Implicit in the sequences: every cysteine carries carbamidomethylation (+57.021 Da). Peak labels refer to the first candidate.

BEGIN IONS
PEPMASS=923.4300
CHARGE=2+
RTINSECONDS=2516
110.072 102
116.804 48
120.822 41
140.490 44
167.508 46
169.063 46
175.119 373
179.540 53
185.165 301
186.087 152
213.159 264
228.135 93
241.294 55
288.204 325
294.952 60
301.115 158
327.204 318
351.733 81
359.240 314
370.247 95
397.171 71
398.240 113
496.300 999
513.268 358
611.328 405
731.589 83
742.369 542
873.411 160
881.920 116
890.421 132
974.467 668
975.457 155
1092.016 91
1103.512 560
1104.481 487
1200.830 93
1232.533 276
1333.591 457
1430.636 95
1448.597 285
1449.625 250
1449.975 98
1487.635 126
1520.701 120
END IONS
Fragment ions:
* 175.12 = y1
* 288.20 = y2
* 359.24 = y3
* 496.30 = y4
* 611.33 = y5
* 742.37 = y6
* 873.41 = y7
* 974.47 = y8
* 1232.53 = y10
* 1333.59 = y11
* 213.16 = b2
* 327.20 = b3
* 398.24 = b4
* 513.27 = b5
* 1104.48 = b10
* 185.17 = a2
* 370.25 = a4
* 186.09 = internal-NA
* 228.14 = internal-LN
* 301.12 = internal-NAD
* 110.07 = immonium H
What it could be:
1. VLNADTQ(+0.98)ETMMDHALR - 99%
PTMs: deamidation on Q7 | Molecular formula: C75H124N22O28S2 | Mass error: +3.1 ppm | Stretches of unproven order: V1-L2, Q7-E8

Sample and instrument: The sample derives from Homo sapiens. The proteins had been digested by trypsin. The fragments were produced by HCD.